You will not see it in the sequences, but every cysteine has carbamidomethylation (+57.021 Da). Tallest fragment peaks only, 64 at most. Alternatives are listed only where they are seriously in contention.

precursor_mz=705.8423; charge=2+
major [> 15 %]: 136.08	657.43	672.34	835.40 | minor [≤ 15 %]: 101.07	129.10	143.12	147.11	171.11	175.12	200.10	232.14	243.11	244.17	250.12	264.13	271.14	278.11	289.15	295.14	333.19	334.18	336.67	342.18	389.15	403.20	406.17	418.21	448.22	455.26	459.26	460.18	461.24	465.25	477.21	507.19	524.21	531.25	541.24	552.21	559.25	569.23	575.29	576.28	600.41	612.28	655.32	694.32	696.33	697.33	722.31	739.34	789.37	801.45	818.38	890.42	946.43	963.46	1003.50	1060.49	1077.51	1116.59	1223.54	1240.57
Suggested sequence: AVYNQYPNGATGR
Confidence in the match: very high, 99%
Calculated mass: 1409.6688 Da
Matched intensity: 77%
Cleavages seen: 10 of 12
Neutral mass: 1409.670 Da
Assigned peaks: 672.34 is y7, 835.40 is y8, 136.08 is imm. Y, 406.17 is internal-YNQ, 1077.51 is y10, 143.12 is a2, 963.46 is y9, 278.11 is internal-YN, 171.11 is b2, 1240.57 is y11, 576.28 is b5, 243.11 is internal-NQ, 559.25 is b5-NH3, 946.43 is y9-NH3, 101.07 is imm. Q, 333.19 is y3, 175.12 is y1, 334.18 is b3, 461.24 is y5, 448.22 is b4, 739.34 is b6, 569.23 is internal-YNQY, 697.33 is precursor-NH3++, 655.32 is y7-NH3, 575.29 is y6, 722.31 is b6-NH3, 1223.54 is y11-NH3, 232.14 is y2, 612.28 is y11-NH3++, 1060.49 is b10-H2O, 336.67 is y7++, 250.12 is internal-YN-CO, 418.21 is y8++, 818.38 is b7-H2O

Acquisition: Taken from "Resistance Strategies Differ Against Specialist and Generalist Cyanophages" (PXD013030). Conditions of this sample: organism: Synechococcus; treatment: uninfected. Proteins were proteolysed with trypsin. Setup: Q Exactive, HCD.